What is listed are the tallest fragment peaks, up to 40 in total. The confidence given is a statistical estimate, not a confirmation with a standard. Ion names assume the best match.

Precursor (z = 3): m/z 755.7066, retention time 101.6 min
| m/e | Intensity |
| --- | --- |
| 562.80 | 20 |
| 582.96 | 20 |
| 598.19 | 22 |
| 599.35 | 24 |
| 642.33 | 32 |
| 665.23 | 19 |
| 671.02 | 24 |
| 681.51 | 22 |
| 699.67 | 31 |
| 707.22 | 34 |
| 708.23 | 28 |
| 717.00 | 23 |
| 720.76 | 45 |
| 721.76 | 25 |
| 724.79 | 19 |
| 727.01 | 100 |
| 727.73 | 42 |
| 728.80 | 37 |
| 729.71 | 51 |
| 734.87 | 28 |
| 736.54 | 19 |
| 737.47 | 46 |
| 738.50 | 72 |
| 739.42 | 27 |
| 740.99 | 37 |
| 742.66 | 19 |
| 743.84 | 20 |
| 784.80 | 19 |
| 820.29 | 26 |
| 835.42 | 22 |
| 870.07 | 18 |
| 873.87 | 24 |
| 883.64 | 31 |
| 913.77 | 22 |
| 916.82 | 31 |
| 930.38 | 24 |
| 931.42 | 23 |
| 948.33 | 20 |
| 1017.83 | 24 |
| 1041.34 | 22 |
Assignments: 598.19 is y10(2+); 717.00 is b13(2+); 727.73 is y13(2+); 883.64 is y16(2+); 948.33 is y17(2+); 1041.34 is y18(2+)
Ranked matches: {"SPWEQAIGSDPELLEALYPK with a sodium ion in place of a proton (+21.982 Da) (unlocalised)": "weak, 40%"}
Measured neutral mass: 2264.098 Da

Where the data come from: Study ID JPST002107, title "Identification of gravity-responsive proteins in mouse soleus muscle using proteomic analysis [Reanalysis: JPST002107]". The sample analysed here came from Mus musculus. Sample details: strain: C57BL/6J; material: soleus muscle; treatment: hypergravity. Protease for the digest: trypsin. Analysis was carried out on LTQ Orbitrap Elite. Fragment tolerance: 0.5 m/z.